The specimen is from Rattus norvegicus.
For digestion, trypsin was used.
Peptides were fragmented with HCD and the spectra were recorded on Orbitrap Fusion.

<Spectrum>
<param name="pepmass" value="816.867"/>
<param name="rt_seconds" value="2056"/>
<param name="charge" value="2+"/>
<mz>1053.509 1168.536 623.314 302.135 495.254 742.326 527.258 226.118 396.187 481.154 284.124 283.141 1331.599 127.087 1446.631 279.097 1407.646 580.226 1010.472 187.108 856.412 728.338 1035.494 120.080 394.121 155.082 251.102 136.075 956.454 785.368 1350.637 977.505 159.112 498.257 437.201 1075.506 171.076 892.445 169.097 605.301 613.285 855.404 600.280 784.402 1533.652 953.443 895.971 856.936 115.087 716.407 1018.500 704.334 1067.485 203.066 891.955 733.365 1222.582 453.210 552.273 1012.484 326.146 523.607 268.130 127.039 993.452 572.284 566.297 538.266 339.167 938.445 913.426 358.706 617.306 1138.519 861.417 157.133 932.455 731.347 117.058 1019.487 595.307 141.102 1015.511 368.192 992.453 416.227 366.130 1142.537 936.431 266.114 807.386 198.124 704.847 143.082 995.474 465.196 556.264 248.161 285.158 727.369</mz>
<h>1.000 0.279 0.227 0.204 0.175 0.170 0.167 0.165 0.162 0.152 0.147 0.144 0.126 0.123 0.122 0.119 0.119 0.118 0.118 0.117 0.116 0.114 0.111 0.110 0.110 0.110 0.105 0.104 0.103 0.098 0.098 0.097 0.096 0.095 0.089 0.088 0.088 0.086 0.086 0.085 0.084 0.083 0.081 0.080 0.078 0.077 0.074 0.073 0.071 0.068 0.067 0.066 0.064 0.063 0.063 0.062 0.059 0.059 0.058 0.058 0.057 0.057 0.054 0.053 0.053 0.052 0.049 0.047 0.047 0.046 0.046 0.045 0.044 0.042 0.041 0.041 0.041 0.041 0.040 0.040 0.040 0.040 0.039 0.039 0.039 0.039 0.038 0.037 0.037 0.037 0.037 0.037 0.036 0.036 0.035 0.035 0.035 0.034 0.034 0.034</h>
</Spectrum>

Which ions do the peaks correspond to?
136.075: immonium Y, 159.112: a2, 169.097: b2-H2O, 187.108: b2, 248.161: y2, 284.124: b3-H2O, 302.135: b3, 366.130: SDY internal, 437.201: a4, 465.196: b4, 481.154: SDYD internal, 498.257: y4, 527.258: y9 2+, 556.264: PTIED internal, 580.226: b5, 613.285: y5, 742.326: y6, 855.404: y7, 938.445: y8-H2O, 956.454: y8, 1035.494: y9-H2O, 1053.509: y9, 1168.536: y10, 1331.599: y11, 1446.631: y12, 1533.652: y13

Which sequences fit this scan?
VSDYDPTIEDSYTK
Est. probability: 99%

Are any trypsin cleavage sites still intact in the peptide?
Missed cleavages: none.

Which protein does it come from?
Ras-related protein R-Ras (Rras, D3Z8L7), residues 55 to 68.

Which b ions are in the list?
b2, b3, b4 and b5.

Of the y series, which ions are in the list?
y2, y4, y5, y6, y7, y8, y9, y10, y11, y12 and y13.